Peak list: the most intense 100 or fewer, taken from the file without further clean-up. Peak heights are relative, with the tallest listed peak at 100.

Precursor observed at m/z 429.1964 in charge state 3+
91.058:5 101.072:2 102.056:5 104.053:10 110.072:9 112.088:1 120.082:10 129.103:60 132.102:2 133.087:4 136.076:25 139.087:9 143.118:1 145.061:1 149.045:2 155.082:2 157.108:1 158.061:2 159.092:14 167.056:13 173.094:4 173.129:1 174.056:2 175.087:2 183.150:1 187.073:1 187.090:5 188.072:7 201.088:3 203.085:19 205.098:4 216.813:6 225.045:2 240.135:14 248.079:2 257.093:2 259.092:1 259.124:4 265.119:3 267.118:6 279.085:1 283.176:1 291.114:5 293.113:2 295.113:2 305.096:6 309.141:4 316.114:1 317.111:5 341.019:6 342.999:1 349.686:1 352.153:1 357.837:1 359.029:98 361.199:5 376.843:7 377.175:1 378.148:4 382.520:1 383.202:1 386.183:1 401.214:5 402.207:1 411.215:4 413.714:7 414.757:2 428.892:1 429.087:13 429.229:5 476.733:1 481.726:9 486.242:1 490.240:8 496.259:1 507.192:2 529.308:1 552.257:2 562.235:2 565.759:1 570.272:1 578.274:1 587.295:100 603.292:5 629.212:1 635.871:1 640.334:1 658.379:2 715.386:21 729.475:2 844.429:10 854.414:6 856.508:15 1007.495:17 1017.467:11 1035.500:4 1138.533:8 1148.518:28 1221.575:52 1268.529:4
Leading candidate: M[+15.9949]MYEKPERW
Posterior probability: 80%
Other contenders: MM[+15.9949]YEKPERW (20%)
Fragment annotation (top candidate):
102.06  immonium E
104.05  immonium M
112.09  immonium R-NH3
136.08  immonium Y
159.09  immonium W
205.10  y1
279.09  b2
349.69  y5-NH3(2+)
361.20  y2
378.15  b3-CH4SO
383.20  PER internal
413.71  y6-H2O(2+)
490.24  y3
507.19  b4-CH4SO
570.27  y4-NH3
587.30  y4
715.39  y5
844.43  y6
1007.50  y7
1138.53  y8

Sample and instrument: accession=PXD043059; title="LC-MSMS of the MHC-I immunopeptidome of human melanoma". The sample derives from Homo sapiens. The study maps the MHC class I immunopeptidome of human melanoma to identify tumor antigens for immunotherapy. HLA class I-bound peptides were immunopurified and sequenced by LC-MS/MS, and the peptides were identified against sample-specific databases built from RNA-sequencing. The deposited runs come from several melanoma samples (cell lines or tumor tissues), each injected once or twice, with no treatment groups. Conditions of this sample: extract: MHC class I immunoprecipitated peptides. No protease digestion was performed before the peptides were measured. Spectra were acquired on orbitrap.